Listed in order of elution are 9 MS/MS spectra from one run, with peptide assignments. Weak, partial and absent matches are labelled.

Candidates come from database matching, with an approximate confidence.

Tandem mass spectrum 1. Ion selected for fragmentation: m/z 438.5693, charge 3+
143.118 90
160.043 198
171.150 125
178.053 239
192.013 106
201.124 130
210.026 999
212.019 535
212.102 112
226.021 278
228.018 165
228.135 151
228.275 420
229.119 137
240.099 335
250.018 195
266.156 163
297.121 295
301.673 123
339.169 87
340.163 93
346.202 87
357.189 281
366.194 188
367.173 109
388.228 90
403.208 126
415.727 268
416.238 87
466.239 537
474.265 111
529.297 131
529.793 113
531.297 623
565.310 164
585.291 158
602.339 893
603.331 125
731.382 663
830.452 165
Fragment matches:
mz,ion
201.124,internal-VE-28
228.135,internal-GAV
229.119,internal-VE
240.099,b2-17
266.156,y5^2
297.121,b3-17
301.673,y6^2
357.189,y7-18^2
366.194,y7^2
367.173,b4-18
415.727,y8^2
466.239,b5-18
529.297,y11^2
531.297,y5
565.310,b6-18
602.339,y6
731.382,y7
830.452,y8
Proposed peptides:
1) QQGAVVEAGGNRK [0.90]
Calculated mass: 1312.6848 Da; Bonds covered: 5 of 12; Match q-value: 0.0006

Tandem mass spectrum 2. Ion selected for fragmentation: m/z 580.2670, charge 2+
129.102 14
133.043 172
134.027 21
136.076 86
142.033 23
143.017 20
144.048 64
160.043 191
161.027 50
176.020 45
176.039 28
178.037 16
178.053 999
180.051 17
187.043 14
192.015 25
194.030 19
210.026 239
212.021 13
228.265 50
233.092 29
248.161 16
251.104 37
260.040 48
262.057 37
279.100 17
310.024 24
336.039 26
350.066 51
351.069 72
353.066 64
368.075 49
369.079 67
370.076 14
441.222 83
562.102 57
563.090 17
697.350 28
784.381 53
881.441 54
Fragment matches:
mz,ion
129.102,y1-18
136.076,immonium Y
248.161,y2
251.104,a2
279.100,b2
441.222,y8^2
697.350,y6
784.381,y7
881.441,y8
Proposed peptides:
1) YDPSGQYTTK [0.90]
Calculated mass: 1158.5193 Da; Bonds covered: 4 of 9; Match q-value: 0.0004

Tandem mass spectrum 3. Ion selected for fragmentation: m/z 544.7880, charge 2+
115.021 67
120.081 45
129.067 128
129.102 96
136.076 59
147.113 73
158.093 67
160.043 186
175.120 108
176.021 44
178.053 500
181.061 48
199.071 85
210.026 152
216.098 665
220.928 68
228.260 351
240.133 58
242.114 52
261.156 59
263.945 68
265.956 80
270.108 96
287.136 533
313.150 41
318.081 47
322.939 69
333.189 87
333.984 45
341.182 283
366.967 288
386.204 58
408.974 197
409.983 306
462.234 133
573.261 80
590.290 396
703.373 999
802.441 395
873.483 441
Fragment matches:
mz,ion
158.093,y1-17
175.120,y1
199.071,b2-17
216.098,b2
270.108,b3-17
287.136,b3
333.189,y3
386.204,b4
462.234,y4
573.261,y5-17
590.290,y5
703.373,y6
802.441,y7
873.483,y8
Proposed peptides:
1) TNAVIQEASR [0.99]
Calculated mass: 1087.5622 Da; Bonds covered: 7 of 9; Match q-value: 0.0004

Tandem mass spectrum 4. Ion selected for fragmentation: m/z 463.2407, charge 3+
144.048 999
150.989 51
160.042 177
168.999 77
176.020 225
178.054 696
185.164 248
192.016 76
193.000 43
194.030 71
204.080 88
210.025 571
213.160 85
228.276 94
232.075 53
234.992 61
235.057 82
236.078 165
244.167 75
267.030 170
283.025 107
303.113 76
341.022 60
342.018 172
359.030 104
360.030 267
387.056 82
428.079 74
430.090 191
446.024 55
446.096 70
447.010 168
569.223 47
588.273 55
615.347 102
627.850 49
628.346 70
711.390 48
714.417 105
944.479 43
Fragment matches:
mz,ion
185.164,a2
213.160,b2
244.167,y2
588.273,y10^2
944.479,y8
Proposed peptides:
1) IVC[Carbamidomethyl]AAYSHELPK [0.90]
Calculated mass: 1386.6966 Da; Bonds covered: 3 of 11; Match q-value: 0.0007

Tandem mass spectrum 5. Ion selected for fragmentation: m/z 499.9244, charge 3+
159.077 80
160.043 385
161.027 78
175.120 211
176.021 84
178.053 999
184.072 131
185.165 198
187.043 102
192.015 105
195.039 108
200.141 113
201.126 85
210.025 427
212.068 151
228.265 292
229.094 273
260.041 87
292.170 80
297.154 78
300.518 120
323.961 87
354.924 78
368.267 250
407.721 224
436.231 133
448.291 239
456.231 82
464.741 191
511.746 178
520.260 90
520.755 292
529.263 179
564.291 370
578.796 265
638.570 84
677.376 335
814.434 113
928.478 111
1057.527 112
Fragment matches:
mz,ion
175.120,y1
212.068,b2-17
229.094,b2
407.721,y6^2
436.231,y3
456.231,y7-17^2
464.741,y7^2
520.260,y8-18^2
520.755,y8-17^2
529.263,y8^2
564.291,y4
578.796,y9^2
677.376,y5
814.434,y6
928.478,y7
1057.527,y8
Proposed peptides:
1) NNLVENHIQNFR [0.99]
Calculated mass: 1496.7484 Da; Bonds covered: 9 of 11; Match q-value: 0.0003

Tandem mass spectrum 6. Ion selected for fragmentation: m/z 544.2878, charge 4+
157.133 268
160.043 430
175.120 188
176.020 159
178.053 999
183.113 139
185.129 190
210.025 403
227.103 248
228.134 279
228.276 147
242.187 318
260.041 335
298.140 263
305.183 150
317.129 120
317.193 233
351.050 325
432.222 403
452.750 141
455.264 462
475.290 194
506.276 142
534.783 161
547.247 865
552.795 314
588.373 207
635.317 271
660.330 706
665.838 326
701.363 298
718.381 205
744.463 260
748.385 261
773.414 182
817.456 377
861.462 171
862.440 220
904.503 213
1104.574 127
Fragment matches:
mz,ion
175.120,y1
298.140,internal-PEA
317.193,y3
432.222,y4
547.247,y5
552.795,b11^2
660.330,y6
665.838,b13^2
701.363,b14^2
773.414,y7
1104.574,b11
Proposed peptides:
1) KPAPINHGSTTPEALLDDAAR [0.90]
Calculated mass: 2173.1127 Da; Bonds covered: 8 of 20; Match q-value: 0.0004

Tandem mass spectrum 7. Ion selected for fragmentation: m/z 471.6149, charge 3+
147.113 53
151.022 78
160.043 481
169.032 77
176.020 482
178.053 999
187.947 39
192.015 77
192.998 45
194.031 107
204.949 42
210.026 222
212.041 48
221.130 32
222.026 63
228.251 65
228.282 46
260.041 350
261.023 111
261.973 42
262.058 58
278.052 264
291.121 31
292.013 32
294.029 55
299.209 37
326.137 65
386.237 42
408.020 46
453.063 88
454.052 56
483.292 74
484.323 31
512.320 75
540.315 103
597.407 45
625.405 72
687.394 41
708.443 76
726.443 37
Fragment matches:
mz,ion
147.113,y1
386.237,y4
483.292,y5
484.323,a4
512.320,b4
540.315,y6
597.407,a5
625.405,b5
687.394,y7
708.443,b6-18
726.443,b6
Proposed peptides:
1) LRELLTFGPPAAK [0.90]
Calculated mass: 1411.8187 Da; Bonds covered: 7 of 12; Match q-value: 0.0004

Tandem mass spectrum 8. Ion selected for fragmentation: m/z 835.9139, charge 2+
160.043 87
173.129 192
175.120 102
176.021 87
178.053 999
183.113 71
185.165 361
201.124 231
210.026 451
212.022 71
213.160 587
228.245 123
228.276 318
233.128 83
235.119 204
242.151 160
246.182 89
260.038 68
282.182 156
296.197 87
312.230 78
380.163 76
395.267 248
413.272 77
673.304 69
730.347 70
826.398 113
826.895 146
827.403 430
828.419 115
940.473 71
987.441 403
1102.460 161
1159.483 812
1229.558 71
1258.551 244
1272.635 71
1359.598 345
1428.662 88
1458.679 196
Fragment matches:
mz,ion
173.129,internal-VT-28
175.120,y1
183.113,internal-VT-18
185.165,a2
201.124,internal-VT
213.160,b2
312.230,b3
395.267,b4-18
413.272,b4
730.347,y6
826.398,b8-18
826.895,p-18^2
827.403,y7
987.441,y8
1102.460,y9
1159.483,y10
1258.551,y11
1359.598,y12
1458.679,y13
Proposed peptides:
1) IVVTVGDC[Carbamidomethyl]PGFYTSR [0.99]
Calculated mass: 1669.8134 Da; Bonds covered: 9 of 14; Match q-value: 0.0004

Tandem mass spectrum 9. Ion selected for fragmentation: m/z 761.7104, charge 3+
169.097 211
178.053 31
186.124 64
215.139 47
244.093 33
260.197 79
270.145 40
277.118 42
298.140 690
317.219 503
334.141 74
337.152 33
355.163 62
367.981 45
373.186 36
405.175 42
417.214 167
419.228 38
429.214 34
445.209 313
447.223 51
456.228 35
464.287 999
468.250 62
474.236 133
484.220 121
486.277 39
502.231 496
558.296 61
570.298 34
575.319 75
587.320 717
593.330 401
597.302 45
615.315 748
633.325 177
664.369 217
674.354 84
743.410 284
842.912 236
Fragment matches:
mz,ion
215.139,a2
558.296,y9^2
842.912,y14^2
Proposed peptides:
1) ELENLPEIDDADLNRLEER [0.60]

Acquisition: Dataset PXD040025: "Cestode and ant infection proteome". The sample was prepared from Temnothorax nylanderi. The study asks how the cestode Anomotaenia brevis changes its ant intermediate host Temnothorax nylanderi, which lives longer and changes behaviour and colour when infected. Haemolymph proteomes of infected ants and uninfected ants were compared to find parasite-secreted proteins and shifts in host proteins. Digested with trypsin. These are HCD spectra acquired on Q Exactive HF.